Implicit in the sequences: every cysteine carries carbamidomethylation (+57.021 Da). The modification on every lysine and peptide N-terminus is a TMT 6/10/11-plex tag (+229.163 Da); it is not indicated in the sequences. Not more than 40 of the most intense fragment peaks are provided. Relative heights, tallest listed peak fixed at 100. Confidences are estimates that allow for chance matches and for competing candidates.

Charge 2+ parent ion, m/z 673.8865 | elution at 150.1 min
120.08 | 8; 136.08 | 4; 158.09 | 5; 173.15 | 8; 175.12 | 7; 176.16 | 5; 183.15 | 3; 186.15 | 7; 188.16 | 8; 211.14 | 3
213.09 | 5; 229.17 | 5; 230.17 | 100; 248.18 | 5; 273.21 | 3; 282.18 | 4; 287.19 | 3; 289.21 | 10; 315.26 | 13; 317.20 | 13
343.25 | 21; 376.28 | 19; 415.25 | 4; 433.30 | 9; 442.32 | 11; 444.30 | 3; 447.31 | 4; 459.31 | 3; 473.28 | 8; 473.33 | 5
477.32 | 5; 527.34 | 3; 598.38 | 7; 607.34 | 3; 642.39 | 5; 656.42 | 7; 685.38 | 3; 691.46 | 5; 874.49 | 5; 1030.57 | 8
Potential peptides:
- SPLAFELGAGR (secure)
Precursor mass error: +2.0 ppm | Intensity explained: 50% | Bonds covered: 5 of 10 | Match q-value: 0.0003 | Taxon: Emiliania huxleyi | Observed mass: 1345.758 Da
Peak labels:
230.17  tag ion
317.20  b(1)
289.21  a(1)
1030.57  y(10)
120.08  imm F
473.28  y(5)
598.38  b(4)
175.12  y(1)
158.09  y(1)-NH3
874.49  b(6)
282.18  internal PLA
527.34  b(3)

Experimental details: The sample was obtained from Emiliania huxleyi. The sample was digested using trypsin. These are HCD spectra acquired on Q Exactive HF.